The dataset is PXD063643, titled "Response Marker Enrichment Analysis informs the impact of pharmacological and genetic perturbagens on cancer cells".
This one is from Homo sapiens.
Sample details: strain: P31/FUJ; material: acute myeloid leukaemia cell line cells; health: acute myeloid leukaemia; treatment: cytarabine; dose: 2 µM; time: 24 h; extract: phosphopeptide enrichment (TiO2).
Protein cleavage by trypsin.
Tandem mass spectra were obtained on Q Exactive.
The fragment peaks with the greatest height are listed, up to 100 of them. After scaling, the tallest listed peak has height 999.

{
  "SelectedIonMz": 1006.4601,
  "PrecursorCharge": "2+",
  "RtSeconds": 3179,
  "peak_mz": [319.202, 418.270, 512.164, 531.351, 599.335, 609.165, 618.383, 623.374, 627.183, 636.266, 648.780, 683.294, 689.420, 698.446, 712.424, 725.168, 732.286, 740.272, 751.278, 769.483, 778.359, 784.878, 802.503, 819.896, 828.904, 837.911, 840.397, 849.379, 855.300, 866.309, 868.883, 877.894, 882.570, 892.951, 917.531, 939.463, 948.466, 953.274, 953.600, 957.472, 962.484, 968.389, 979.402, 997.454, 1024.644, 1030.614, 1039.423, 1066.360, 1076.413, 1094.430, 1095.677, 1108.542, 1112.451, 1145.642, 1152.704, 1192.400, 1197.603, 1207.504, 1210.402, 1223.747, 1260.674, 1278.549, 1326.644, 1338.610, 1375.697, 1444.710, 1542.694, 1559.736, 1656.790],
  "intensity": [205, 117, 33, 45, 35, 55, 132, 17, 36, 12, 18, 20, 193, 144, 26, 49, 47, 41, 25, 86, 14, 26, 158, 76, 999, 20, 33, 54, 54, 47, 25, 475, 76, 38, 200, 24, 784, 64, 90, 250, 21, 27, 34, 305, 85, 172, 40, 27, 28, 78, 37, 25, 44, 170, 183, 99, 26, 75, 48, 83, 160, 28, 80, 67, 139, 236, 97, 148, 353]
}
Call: EKPDS(+79.97)DDDLDIASLVTAK, almost certain
Mods: phosphorylation on S5
Explained intensity: 62%
Neutral mass: 2010.906 Da
Order not shown by the fragments: E1-K2, P3-D4, T16-K18
Identified fragments: [(319.202, "y3"), (418.270, "y4"), (531.351, "y5"), (618.383, "y6"), (648.780, "b12-H3PO4 2+"), (689.420, "y7"), (725.168, "int. PDS(+79.97)DDD"), (732.286, "b13-H2O 2+"), (802.503, "y8"), (828.904, "y16-H3PO4 2+"), (868.883, "y16-H2O 2+"), (877.894, "y16 2+"), (892.951, "y17-H3PO4 2+"), (917.531, "y9"), (957.472, "p-H3PO4 2+"), (997.454, "p-H2O 2+"), (1030.614, "y10"), (1145.642, "y11"), (1192.400, "b10-H2O"), (1260.674, "y12"), (1375.697, "y13"), (1444.710, "y14-H3PO4"), (1542.694, "y14"), (1559.736, "y15-H3PO4"), (1656.790, "y16-H3PO4")]